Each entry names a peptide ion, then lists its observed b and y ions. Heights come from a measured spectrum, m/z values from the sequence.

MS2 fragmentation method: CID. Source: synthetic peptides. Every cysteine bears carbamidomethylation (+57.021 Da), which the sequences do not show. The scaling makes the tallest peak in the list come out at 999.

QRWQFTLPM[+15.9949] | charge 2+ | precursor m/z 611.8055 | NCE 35
263.11 779 y2
285.17 10 b2
376.19 110 y3
471.25 20 b3
477.24 50 y4
480.76 30 b7²⁺
529.28 80 b8²⁺
547.78 20 y8²⁺
599.30 60 b4
624.31 40 y5
746.37 60 b5
752.36 10 y6
847.42 100 b6
938.44 20 y7
960.51 999 b7
1057.56 20 b8

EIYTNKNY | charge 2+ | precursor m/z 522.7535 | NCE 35
182.08 467 y1
243.13 290 b2
296.12 161 y2
401.69 435 y6²⁺
406.20 97 b3
424.22 628 y3
432.22 290 b7²⁺
458.23 48 y7²⁺
507.24 145 b4
538.26 419 y4
621.29 48 b5
639.31 758 y5
749.38 161 b6
802.37 999 y6
863.43 354 b7
915.46 16 y7

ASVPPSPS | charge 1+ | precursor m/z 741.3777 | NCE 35
290.13 30 y3
355.20 150 b4
387.19 999 y4
452.25 30 b5
484.24 20 y5
539.28 130 b6
636.34 60 b7

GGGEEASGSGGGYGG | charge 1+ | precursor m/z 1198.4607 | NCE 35
410.17 25 y5
467.19 51 y6
501.19 38 b6
554.22 63 y7
588.23 38 b7
611.24 253 y8
645.25 51 b8
698.27 367 y9
732.28 101 b9
769.31 240 y10
789.30 63 b10
846.32 114 b11
898.35 114 y11
903.34 164 b12
1066.41 999 b13
1084.42 114 y13
1123.43 379 b14
1141.44 25 y14

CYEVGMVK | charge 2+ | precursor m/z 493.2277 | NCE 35
147.11 40 y1
246.18 80 y2
324.10 250 b2
377.22 50 y3
434.24 450 y4
453.14 290 b3
533.31 400 y5
552.21 80 b4
609.23 20 b5
662.35 999 y6
740.27 70 b6
825.42 90 y7
839.34 90 b7

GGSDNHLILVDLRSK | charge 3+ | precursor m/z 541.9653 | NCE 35
202.08 30 b3
234.14 15 y2
252.17 358 y4²⁺
309.68 119 y5²⁺
317.11 45 b4
359.22 373 y6²⁺
390.25 104 y3
397.69 104 b8²⁺
415.76 373 y7²⁺
431.15 104 b5
454.24 164 b9²⁺
472.30 75 y8²⁺
503.33 924 y4
528.84 119 y9²⁺
561.28 15 b11²⁺
568.21 45 b6
597.37 104 y10²⁺
618.36 999 y5
654.39 462 y11²⁺
681.30 149 b7
695.88 75 b13²⁺
711.91 686 y12²⁺
717.43 567 y6
739.39 134 b14²⁺
755.42 701 y13²⁺
783.93 15 y14²⁺
794.38 447 b8
830.51 253 y7
907.46 343 b9
943.59 30 y8
1006.53 30 b10
1121.56 104 b11